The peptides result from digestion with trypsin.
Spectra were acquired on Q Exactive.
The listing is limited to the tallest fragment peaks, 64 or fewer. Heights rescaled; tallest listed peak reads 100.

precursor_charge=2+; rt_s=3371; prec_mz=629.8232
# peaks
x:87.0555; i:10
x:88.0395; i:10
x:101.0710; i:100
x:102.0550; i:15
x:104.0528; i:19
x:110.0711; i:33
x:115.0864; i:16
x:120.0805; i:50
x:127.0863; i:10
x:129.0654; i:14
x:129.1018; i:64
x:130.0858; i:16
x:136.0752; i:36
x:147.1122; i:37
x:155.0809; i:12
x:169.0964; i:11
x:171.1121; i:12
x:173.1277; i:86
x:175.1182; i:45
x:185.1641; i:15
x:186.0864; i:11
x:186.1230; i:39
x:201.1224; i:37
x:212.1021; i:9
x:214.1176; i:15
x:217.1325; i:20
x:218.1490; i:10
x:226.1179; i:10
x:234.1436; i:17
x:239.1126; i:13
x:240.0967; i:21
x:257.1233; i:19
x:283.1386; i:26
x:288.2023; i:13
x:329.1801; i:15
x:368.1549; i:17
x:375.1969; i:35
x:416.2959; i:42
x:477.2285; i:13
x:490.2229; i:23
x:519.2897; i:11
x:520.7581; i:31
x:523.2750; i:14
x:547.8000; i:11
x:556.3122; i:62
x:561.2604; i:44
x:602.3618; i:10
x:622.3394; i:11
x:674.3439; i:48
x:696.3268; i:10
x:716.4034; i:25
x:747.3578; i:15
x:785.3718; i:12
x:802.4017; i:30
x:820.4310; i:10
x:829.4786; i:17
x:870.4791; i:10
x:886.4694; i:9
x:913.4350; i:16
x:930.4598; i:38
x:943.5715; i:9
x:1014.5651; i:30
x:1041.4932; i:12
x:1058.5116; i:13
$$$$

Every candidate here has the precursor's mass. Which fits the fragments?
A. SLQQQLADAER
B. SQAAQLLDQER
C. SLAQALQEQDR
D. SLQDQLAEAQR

A; SLQQQLADAER.

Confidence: 0.99
Matched peaks: 88.0395 [immonium D], 101.0710 [immonium Q], 102.0550 [immonium E], 173.1277 [a2], 175.1182 [y1], 201.1224 [b2], 329.1801 [b3], 375.1969 [y3], 490.2229 [y4], 520.7581 [y9-H2O 2+], 561.2604 [y5], 674.3439 [y6], 785.3718 [y7-NH3], 802.4017 [y7], 913.4350 [y8-NH3], 930.4598 [y8], 1041.4932 [y9-NH3], 1058.5116 [y9]